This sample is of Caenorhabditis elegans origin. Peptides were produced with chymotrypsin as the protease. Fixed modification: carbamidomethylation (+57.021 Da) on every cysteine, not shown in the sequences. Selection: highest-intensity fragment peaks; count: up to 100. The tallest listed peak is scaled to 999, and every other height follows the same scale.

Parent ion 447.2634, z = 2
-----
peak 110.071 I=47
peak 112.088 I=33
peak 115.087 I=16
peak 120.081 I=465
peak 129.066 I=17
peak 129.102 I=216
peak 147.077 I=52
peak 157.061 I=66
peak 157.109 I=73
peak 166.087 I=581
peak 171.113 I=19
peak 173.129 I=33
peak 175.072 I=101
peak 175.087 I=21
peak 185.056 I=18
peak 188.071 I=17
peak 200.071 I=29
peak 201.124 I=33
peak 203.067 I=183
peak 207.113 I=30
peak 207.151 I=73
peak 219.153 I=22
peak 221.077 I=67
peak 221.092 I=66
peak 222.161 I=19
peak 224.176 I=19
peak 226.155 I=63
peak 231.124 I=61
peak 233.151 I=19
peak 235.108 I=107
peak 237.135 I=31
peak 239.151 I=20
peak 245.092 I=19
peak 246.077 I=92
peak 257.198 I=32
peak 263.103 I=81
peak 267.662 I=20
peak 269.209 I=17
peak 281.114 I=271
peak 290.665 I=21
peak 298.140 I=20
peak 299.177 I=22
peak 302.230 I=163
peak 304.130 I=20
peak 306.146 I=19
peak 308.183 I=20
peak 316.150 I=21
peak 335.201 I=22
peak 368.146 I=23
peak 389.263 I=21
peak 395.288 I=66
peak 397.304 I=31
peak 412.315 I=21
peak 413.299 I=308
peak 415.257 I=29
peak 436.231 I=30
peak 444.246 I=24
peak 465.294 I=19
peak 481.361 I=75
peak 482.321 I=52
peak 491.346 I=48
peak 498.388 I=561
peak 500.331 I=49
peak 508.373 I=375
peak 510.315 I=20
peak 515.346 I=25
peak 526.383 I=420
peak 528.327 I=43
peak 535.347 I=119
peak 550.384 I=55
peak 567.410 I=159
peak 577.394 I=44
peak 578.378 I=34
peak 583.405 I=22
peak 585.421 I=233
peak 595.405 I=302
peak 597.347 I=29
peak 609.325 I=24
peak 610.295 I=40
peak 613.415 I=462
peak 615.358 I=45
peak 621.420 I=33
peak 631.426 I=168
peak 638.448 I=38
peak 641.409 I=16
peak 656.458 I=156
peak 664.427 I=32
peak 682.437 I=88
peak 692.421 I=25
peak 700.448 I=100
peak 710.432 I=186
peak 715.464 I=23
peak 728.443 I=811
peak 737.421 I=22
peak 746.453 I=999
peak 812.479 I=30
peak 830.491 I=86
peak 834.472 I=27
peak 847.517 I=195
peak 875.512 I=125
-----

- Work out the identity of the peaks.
  y_1 = 166.087 | y_2 = 281.114 | y_3 = 368.146 | y_5 = 609.325 | y_6 = 737.421 | b_3 = 413.299 | b_4 = 526.383 | b_5 = 613.415 | b_6 = 728.443 | y_2-H2O = 263.103 | b_3-H2O = 395.288 | b_4-H2O = 508.373 | b_5-H2O = 595.405 | b_6-H2O = 710.432 | a_4 = 498.388 | a_5 = 585.421 | a_6 = 700.448 | int LS-CO = 173.129 | int SD-CO = 175.072 | int SD-H2O = 185.056 | int LS = 201.124 | int SD = 203.067 | int KK = 257.198 | int LSD-H2O = 298.140 | int LSD = 316.150 | int KLSD = 444.246 | immonium R-NH3 = 112.088 | immonium F = 120.081

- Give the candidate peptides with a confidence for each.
  1. RKKLSDF (0.99)

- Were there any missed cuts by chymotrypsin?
  Yes, 1; the enzyme did not cut after L4.